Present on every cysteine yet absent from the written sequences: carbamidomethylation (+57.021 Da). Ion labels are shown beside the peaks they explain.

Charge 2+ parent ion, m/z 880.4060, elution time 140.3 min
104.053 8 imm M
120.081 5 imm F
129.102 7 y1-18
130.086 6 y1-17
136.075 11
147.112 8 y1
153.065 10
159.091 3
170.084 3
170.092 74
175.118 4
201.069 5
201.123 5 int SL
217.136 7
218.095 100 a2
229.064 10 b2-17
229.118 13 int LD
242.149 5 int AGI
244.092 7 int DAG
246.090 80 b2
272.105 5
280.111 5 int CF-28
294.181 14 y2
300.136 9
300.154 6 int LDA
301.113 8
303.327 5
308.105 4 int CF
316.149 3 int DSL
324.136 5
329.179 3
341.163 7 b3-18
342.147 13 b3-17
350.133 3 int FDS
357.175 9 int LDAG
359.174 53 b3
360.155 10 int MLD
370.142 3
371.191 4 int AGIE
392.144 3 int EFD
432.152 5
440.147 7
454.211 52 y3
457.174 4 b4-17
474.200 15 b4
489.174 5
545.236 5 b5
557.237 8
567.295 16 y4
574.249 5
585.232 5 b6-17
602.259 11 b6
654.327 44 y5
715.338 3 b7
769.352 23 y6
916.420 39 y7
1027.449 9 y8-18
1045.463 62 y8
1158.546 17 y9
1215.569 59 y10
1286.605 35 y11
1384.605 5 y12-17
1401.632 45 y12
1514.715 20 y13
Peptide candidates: {"NMLDAGIEFDSLCFK": "secure"}
Modified residues: only the fixed ones
Explained intensity: 83%
Backbone bonds with an ion: 13 of 14
Measured neutral mass: 1758.797 Da

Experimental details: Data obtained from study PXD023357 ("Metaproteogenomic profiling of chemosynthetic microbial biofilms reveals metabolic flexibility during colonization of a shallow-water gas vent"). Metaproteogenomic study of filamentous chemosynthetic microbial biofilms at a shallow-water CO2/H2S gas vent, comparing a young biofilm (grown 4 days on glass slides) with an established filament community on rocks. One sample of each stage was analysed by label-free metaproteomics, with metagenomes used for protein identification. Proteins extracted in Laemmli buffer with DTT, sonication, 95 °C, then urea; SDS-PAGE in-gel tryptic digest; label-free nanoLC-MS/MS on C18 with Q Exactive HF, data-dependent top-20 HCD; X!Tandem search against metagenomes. Conditions of this sample: organism: microbial mat metagenome (Epsilon- and Gammaproteobacteria); material: filamentous microbial biofilm; setting: shallow-water marine gas vent, about 3 m depth; extract: total protein, Laemmli buffer and urea, in-gel trypsin digest; method: label-free nanoLC-MS/MS, C18, Q Exactive HF, data-dependent acquisition. Digestion protease: trypsin.